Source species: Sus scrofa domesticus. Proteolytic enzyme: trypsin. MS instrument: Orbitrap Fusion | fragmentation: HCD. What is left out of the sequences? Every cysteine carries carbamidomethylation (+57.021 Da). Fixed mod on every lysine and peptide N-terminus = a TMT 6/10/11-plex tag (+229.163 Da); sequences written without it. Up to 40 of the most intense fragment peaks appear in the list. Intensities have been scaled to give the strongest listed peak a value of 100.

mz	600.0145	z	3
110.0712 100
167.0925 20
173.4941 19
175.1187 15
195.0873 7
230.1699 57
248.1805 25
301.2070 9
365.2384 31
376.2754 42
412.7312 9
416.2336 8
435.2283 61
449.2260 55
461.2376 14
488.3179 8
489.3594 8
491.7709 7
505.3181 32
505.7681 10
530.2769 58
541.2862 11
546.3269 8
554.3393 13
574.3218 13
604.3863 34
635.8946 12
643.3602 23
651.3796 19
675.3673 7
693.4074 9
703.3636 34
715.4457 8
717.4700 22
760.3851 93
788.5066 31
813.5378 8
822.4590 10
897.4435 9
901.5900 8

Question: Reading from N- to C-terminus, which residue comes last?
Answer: K (lysine).

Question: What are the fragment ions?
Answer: {"376.28": "y1+ +K", "505.32": "y2+ +E", "604.39": "y3+ +V", "717.47": "y4+ +I", "788.51": "y5+ +A", "901.59": "y6+ +L", "301.21": "b1+ +A", "461.24": "b2+ +C", "574.32": "b3+ +L", "703.36": "b4+ +E", "760.39": "b5+ +G", "897.44": "b6+ +H", "449.23": "b6++", "505.77": "b7++ +L", "541.29": "b8++ +A", "546.33": "a3+", "675.37": "a4+", "167.09": "internal GH-CO", "195.09": "internal GH", "110.07": "H immonium", "230.17": "cleaved tag"}

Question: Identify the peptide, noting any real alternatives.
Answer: ACLEGHLAIVEK, probability 0.99